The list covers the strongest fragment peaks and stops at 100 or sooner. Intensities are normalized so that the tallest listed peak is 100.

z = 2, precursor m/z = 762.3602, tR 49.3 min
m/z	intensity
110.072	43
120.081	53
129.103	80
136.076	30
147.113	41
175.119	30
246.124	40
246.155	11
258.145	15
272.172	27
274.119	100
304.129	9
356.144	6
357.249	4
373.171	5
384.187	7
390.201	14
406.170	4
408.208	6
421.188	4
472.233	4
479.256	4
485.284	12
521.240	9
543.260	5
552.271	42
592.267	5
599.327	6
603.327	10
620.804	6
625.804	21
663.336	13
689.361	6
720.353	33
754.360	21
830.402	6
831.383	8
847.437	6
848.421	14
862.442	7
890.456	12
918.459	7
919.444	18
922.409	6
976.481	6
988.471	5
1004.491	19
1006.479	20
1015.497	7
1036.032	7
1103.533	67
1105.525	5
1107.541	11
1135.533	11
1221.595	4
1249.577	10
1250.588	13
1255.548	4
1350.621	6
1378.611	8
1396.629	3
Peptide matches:
  SWFPSAQGPSASSSK (0.99)
Chemical formula: C67H98N18O23
Calculated monoisotopic mass: 1522.7052 Da
Precursor error: +0.4 ppm
Matched intensity: 57%
Source protein: Probable splicing factor YJU2B (Yju2b, Q9D516)
Position in protein: 254-268
Precursor neutral mass: 1522.706 Da
Fragment ions:
| m/z | ion |
|---|---|
| 120.081 | imm F |
| 129.103 | y1-H2O |
| 147.113 | y1 |
| 246.124 | a2 |
| 274.119 | b2 |
| 384.187 | int. PSAQ |
| 390.201 | y4-H2O |
| 408.208 | y4 |
| 421.188 | b3 |
| 543.260 | y12-H2O^2+ |
| 552.271 | y12^2+ |
| 625.804 | y13^2+ |
| 663.336 | y7 |
| 720.353 | y8 |
| 830.402 | y9-H2O |
| 831.383 | y9-NH3 |
| 919.444 | y10 |
| 988.471 | y11-H2O |
| 1006.479 | y11 |
| 1103.533 | y12 |

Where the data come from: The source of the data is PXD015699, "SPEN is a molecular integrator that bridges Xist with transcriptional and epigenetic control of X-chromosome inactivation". The sample analysed here came from Mus musculus. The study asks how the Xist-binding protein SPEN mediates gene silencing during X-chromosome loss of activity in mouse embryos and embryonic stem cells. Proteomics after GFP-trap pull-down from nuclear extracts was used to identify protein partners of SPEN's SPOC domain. Experimental condition: material: nuclear extract; extract: GFP-trap immunoprecipitate. The proteins underwent trypsin digestion. Setup: Q Exactive HF-X, HCD.